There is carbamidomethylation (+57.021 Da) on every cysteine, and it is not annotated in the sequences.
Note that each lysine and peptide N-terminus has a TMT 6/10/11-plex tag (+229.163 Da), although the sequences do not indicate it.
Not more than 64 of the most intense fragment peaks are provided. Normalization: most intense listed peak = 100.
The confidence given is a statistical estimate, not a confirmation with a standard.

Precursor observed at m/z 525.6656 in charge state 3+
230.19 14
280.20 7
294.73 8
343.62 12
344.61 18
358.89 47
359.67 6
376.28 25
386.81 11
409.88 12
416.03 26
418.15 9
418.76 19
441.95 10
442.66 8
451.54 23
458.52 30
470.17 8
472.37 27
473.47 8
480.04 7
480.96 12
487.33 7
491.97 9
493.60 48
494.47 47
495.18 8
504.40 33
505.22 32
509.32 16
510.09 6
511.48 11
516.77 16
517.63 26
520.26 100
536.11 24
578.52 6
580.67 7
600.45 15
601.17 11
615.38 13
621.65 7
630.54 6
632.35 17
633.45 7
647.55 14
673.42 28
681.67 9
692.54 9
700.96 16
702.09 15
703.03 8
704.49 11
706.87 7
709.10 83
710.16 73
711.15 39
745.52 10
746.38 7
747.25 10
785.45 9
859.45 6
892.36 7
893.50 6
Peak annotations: 376.28 -> y1 | 504.40 -> y2 | 632.35 -> y3 | 745.52 -> y4 | 859.45 -> y5 | 495.18 -> y6²⁺ | 358.89 -> b2²⁺ | 416.03 -> b3²⁺ | 472.37 -> b4²⁺ | 600.45 -> b6²⁺ | 487.33 -> y2-NH3 | 615.38 -> y3-NH3 | 633.45 -> y3+i
Proposed peptide: KENIQQK
Conf.: 99%
Other possibilities: n/a
Chemical formula: C61[13C]12H126N15[15N]3O19
Explained intensity: 20%
Protein: Golgin subfamily B member 1 (GOLGB1, Q14789)
Residues: 2450-2456
Species: Homo sapiens
Precursor neutral mass: 1573.975 Da
Residues the ladder does not order: none

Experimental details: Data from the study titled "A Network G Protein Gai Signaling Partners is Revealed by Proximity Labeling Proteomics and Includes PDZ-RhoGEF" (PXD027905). Material from Homo sapiens was analysed. Cleaved with trypsin. The instrument was Orbitrap Fusion, and the fragmentation method was CID. Fragments were measured at unit resolution, so match them within 0.5 m/z.